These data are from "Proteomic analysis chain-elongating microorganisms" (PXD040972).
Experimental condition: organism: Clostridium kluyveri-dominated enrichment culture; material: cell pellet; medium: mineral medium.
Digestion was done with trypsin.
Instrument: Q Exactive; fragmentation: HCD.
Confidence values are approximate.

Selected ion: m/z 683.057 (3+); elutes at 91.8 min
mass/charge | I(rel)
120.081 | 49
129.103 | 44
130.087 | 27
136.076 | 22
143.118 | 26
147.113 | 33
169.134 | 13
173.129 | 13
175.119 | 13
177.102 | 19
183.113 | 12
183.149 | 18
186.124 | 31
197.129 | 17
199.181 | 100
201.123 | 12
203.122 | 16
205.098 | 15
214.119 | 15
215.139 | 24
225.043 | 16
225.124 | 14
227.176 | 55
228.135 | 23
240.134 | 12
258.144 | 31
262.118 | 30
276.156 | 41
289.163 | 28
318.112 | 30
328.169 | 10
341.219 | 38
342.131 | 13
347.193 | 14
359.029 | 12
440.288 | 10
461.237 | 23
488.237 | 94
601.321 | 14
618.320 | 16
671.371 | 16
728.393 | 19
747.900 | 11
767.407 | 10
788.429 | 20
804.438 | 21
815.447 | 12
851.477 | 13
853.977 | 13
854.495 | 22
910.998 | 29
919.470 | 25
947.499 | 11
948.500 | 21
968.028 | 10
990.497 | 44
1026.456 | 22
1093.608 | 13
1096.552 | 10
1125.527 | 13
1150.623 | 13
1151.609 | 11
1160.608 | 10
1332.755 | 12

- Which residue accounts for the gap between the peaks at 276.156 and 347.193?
  The separation is 71.037, consistent with alanine (A) at residue mass 71.037.

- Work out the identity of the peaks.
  {"147.113": "y1+", "276.156": "y2+", "347.193": "y3+", "461.237": "y4+", "671.371": "y6+", "728.393": "y7+", "747.900": "y14++", "804.438": "y15++", "853.977": "y16++", "910.998": "y17++", "227.176": "b2+", "341.219": "b3+", "440.288": "b4+", "129.103": "y1-H2O+", "130.087": "y1-NH3+", "258.144": "y2-H2O+", "199.181": "a2+"}

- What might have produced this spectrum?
  #1 ILNVIGRPVDELGPINAEK (99%)
Probable second peptide in the scan: ADMVMTLIPDEK/2 at m/z 681.84, with b3+ 318.112, y4+ 488.237, y5+ 601.321, y7+ 815.447